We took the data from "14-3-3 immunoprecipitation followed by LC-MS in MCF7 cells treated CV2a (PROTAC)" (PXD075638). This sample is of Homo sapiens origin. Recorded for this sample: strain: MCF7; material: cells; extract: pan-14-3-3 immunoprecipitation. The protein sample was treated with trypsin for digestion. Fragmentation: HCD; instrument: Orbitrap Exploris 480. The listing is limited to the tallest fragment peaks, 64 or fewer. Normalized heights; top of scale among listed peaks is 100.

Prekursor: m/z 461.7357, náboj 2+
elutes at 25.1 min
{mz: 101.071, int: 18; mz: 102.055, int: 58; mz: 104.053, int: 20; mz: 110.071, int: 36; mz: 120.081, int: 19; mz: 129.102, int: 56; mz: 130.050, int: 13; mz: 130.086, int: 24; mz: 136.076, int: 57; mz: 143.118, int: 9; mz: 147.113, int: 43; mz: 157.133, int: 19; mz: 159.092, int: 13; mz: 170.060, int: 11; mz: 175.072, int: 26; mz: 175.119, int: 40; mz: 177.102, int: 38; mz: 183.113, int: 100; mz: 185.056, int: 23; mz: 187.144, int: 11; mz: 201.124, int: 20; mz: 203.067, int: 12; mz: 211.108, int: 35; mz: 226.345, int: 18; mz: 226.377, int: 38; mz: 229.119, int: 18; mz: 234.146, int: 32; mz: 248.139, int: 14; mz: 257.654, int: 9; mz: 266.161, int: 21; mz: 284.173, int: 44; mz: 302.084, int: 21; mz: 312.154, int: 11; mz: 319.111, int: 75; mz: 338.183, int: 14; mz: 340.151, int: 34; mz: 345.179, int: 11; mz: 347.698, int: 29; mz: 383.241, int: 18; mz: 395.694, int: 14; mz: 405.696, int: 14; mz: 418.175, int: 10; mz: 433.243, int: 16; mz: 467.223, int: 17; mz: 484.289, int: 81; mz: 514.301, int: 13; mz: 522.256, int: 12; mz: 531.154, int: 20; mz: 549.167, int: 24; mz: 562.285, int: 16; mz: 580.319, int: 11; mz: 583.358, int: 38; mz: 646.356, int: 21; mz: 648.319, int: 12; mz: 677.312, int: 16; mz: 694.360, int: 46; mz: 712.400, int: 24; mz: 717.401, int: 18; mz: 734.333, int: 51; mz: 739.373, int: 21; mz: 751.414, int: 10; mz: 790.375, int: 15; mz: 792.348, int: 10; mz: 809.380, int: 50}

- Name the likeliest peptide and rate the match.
  IDNLYER
Probability: 98%
Competing matches: none

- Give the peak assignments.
  102.055 is imm E | 136.076 is imm Y | 809.380 is y6 | 694.360 is y5 | 175.119 is y1 | 211.108 is b2-H2O | 201.124 is a2 | 229.119 is b2 | 467.223 is y3 | 677.312 is y5-NH3 | 580.319 is y4 | 792.348 is y6-NH3

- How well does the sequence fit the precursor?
  m/z (calc) = 461.7351; error = +1.4 ppm.